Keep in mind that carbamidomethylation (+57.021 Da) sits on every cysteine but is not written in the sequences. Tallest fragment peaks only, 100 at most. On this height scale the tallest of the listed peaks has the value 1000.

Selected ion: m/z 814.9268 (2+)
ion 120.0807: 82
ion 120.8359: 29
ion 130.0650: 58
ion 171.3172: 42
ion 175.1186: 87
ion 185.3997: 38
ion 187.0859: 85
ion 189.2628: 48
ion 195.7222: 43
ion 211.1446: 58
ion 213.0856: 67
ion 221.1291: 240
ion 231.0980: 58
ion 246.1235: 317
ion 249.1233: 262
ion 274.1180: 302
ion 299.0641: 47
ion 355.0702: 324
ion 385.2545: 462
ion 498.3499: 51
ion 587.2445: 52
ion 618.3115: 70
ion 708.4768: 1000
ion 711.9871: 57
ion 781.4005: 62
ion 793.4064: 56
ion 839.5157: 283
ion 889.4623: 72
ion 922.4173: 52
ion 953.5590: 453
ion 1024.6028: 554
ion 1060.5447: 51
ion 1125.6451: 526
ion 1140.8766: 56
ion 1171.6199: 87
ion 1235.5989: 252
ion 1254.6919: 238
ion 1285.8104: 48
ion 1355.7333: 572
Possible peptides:
#1 SWTETANMPILPIR [99%]
Formula: C73H117N19O21S
Monoisotopic mass: 1627.8392 Da
Share of listed intensity explained: 69%
Bonds covered: 9 of 13
Protein match: Deformed epidermal autoregulatory factor 1-like (LOC113499715, A0A7E5W625)
Location: 142-155
Protein's organism: Trichoplusia ni
Order not shown by the fragments: S1-W2, P9-L11, P12-I13
Ion assignments: y1 175.12, y3 385.25, y6 708.48, y7 839.52, y8 953.56, y9 1024.60, y10 1125.65, y11 1254.69, y12 1355.73, b2 274.12, b5-18 587.24, a2 246.12, int. PI 211.14, int. TE-18 213.09, int. TE 231.10

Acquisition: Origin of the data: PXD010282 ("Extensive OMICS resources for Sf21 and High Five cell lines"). The study's record names Spodoptera frugiperda and Trichoplusia ni. The sample: strain: High Five; material: cells; extract: tryptic peptides, high pH reversed-phase prefractionated; method: MaxQuant Andromeda peak list, HCD FTMS. The digest was prepared with trypsin. Charge deconvolution was applied to those fragments whose charge was readable.